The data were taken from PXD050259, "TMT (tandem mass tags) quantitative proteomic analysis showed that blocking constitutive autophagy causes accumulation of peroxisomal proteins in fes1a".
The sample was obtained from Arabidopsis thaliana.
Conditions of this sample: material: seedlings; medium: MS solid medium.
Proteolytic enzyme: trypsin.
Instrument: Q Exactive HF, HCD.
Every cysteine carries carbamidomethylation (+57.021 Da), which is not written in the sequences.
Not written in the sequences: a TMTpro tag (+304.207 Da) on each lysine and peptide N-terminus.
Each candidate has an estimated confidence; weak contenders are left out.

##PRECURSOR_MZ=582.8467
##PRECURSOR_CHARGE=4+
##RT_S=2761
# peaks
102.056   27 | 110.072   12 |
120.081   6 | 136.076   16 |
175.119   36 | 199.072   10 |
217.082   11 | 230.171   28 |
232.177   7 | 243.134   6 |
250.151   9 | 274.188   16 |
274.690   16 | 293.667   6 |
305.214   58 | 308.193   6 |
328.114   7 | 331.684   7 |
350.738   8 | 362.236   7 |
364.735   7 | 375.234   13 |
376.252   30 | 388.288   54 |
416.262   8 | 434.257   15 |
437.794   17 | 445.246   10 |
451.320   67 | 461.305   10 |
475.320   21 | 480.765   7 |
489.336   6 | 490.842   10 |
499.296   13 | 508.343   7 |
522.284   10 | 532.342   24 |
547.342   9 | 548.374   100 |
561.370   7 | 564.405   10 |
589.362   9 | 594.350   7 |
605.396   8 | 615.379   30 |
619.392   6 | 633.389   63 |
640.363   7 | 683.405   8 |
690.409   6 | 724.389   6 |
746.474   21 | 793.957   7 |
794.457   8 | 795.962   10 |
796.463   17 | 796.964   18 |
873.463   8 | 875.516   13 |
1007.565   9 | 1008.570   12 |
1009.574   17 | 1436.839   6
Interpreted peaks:
451.320 → y1
548.374 → y2
274.690 → y2^2
490.842 → y3^2
619.392 → y5^2
376.252 → b1
475.320 → b2
532.342 → b3
633.389 → b4
746.474 → b5
875.516 → b6
615.379 → b4-H2O
605.396 → a4
690.409 → internal EQK
102.056 → E immonium
305.214 → tag ion
Peptide: AVGTLESEEQKPK (99%)
Modifications: only the fixed ones
Calculated mass: 2327.3518 Da
Mass error: +2.5 ppm
Bonds covered: 10 of 12
Stretches of unproven order: S7-E8, E9-Q10